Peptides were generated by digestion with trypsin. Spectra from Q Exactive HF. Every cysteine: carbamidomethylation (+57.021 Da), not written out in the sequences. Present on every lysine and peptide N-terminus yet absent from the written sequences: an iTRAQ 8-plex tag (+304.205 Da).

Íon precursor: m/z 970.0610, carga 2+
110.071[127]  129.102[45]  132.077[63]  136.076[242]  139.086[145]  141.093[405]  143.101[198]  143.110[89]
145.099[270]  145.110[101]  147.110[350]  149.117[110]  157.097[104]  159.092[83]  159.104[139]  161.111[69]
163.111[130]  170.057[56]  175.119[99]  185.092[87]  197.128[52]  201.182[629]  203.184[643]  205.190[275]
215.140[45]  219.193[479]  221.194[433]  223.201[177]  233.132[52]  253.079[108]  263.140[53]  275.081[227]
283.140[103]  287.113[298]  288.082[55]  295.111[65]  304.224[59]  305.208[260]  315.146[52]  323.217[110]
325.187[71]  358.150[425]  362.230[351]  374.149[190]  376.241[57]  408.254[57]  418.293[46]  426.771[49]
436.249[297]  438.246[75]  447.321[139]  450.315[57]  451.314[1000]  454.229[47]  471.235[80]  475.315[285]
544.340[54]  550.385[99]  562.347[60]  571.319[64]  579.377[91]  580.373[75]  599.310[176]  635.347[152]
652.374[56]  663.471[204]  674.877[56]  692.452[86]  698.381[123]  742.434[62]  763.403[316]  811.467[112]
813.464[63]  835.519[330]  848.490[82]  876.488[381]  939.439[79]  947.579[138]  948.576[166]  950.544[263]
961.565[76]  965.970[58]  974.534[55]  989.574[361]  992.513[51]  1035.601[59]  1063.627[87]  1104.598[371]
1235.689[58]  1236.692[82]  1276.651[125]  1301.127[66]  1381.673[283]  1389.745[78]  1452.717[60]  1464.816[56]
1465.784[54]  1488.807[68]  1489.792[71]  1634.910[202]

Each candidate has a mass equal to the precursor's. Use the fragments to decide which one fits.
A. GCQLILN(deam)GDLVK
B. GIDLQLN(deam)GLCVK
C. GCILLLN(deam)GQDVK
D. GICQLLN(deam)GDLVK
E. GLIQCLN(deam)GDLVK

Option D: GICQLLN(deam)GDLVK. Counting the matched b and y ions gives 14 for A, 8 for B, 6 for C, 17 for D and 15 for E.

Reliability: 99%
Explained peaks:
451.314 → y1+
550.385 → y2+
663.471 → y3+
835.519 → y5+
950.544 → y6+
1063.627 → y7+
1464.816 → y10+
362.230 → b1+
475.315 → b2+
635.347 → b3+
763.403 → b4+
876.488 → b5+
989.574 → b6+
1104.598 → b7+
1276.651 → b9+
1389.745 → b10+
1488.807 → b11+
447.321 → a2+
848.490 → a5+
288.082 → int N(deam)GD